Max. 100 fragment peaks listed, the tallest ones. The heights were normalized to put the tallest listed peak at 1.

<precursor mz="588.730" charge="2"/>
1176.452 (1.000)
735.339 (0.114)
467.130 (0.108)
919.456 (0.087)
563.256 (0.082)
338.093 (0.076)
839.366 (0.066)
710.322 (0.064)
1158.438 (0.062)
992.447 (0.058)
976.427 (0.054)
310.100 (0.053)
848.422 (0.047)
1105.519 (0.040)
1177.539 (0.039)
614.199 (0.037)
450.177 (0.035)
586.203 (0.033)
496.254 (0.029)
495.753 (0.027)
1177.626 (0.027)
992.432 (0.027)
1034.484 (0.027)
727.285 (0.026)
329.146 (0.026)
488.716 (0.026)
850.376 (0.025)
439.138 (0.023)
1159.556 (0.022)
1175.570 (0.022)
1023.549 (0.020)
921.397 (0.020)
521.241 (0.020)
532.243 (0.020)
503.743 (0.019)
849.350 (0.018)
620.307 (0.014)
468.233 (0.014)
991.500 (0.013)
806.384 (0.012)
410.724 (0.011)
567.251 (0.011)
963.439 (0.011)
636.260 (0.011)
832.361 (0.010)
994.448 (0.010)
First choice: C[Pyro-carbamidomethyl]GHEFLC[Carbamidomethyl]DR (0.75)
Measured neutral mass: 1175.445 Da
Ions assigned: y3 at 450.177 | y4 at 563.256 | y5 at 710.322 | y6 at 839.366 | y7 at 976.427 | y7++ at 488.716 | b3 at 338.093 | b4 at 467.130 | b5 at 614.199 | b6 at 727.285 | a3 at 310.100 | a4 at 439.138 | a5 at 586.203 | parent at 1176.452

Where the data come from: Sample from Akkermansia muciniphila ATCC BAA-835. Experimental condition: strain: ATCC BAA-835; treatment: monoculture; medium: BHI base medium; material: cell pellet; time: 24 h. enzyme=trypsin. For these measurements the instrument was timsTOF Pro.